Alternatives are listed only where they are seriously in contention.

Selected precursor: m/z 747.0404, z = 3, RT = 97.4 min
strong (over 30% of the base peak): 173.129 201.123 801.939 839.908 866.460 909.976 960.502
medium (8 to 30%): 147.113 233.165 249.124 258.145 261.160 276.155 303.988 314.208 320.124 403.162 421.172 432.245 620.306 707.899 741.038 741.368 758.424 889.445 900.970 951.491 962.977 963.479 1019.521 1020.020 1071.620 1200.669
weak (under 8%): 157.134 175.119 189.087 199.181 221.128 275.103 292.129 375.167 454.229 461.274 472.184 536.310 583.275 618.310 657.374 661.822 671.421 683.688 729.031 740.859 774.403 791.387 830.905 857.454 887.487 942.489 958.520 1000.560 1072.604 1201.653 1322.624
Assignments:
147.113 y1
189.087 internal TS
221.128 internal FT-CO
249.124 internal FT
258.145 y2-H2O
276.155 y2
292.129 a3
320.124 b3
403.162 b4-H2O
421.172 b4
432.245 y4
536.310 y10^2
618.310 y6
657.374 y12^2
707.899 y13^2
741.038 prec-H2O^3
741.368 prec-NH3^3
758.424 y14^2
801.939 y15^2
830.905 b16-H2O^2
857.454 y16-H2O^2
866.460 y16^2
887.487 y8
900.970 y17-H2O^2
909.976 y17^2
951.491 y18-H2O^2
960.502 y18^2
1071.620 y10
1200.669 y11
What it could be:
- DGFTSESTTLEALLRGEGVEK [99%]
Modified residues: none | Formula: C95H155N25O37 | Calculated monoisotopic mass: 2238.1016 Da | Share of listed intensity explained: 56% | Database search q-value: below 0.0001 | Species: Bos taurus | Stretches of unproven order: D1-F3, A12-L13, L14-R15, G16-E17, G18-V19

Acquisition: The origin of the sample is Bos taurus. Recorded for this sample: material: testes parenchyma. Enzyme: trypsin. Acquisition details: instrument Q Exactive, fragmentation HCD.